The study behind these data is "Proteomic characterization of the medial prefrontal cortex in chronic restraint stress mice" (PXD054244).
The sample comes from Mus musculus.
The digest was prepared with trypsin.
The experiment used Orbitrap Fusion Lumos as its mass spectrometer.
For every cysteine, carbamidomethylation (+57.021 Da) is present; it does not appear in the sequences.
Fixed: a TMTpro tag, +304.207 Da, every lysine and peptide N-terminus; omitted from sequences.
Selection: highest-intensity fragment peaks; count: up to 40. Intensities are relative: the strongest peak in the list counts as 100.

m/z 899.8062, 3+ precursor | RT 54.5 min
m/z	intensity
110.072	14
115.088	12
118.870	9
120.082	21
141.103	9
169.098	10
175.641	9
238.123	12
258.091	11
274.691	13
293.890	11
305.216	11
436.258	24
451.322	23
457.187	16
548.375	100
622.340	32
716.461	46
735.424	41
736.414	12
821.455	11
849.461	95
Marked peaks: 451.322 [y1+]; 548.375 [y2+]; 274.691 [y2++]; 716.461 [y4+]; 436.258 [b1+]; 622.340 [b2+]; 735.424 [b3+]; 849.461 [b4+]; 141.103 [int(PA-CO)]; 169.098 [int(PA)]; 258.091 [int(PC)]; 457.187 [int(PCAQ)]; 120.082 [Imm-F]; 305.216 [whole tag]
Best match: MWINPCAQVIFDSDPAPK
ID confidence: 90%
Mods: only the fixed ones
Molecular formula: C110[13C]14H191N25[15N]4O33S2
Mass error: +0.6 ppm
Share of listed intensity explained: 83%
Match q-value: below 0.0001
Protein: RNA polymerase II-associated factor 1 homolog (Paf1, Q8K2T8)
Position in protein: 213-230
Organism: Mus musculus
Precursor neutral mass: 2696.397 Da
Residues the ladder does not order: P5-D14, P15-A16